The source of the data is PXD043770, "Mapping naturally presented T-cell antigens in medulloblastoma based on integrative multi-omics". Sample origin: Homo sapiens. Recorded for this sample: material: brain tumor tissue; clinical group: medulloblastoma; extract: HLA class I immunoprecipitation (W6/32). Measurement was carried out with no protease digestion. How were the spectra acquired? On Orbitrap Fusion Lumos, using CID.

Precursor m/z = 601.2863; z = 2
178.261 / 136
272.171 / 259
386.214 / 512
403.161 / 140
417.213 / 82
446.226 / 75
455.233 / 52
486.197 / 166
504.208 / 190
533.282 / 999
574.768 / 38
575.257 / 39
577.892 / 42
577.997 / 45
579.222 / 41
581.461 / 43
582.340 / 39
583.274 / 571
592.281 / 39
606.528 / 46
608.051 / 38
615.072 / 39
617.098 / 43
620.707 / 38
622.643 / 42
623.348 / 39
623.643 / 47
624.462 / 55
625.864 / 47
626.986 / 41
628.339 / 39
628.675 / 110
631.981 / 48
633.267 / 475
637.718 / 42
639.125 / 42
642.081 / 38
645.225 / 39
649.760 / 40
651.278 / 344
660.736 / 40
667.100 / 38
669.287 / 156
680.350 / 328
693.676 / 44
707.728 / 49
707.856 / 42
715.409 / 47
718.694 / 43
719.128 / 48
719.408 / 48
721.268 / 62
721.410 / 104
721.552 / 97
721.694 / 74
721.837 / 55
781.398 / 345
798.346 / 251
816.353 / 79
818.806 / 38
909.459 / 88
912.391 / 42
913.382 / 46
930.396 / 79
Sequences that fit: {"EYQTFFNPR": "confident, 99%"}
Modifications: none; Elemental formula: C56H76N14O16; Calculated monoisotopic mass: 1200.5564 Da; Error: +1.4 ppm; Backbone bonds with an ion: 6 of 8; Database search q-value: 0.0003; Source protein: Prothrombin (F2, P00734)
Peak annotations: 272.17 -> y2, 386.21 -> y3, 533.28 -> y4, 680.35 -> y5, 781.40 -> y6, 909.46 -> y7, 455.23 -> y7^2+, 669.29 -> b5, 816.35 -> b6, 930.40 -> b7, 446.23 -> y7-H2O^2+, 403.16 -> b3-H2O, 504.21 -> b4-H2O, 651.28 -> b5-H2O, 798.35 -> b6-H2O, 912.39 -> b7-H2O, 592.28 -> p-H2O^2+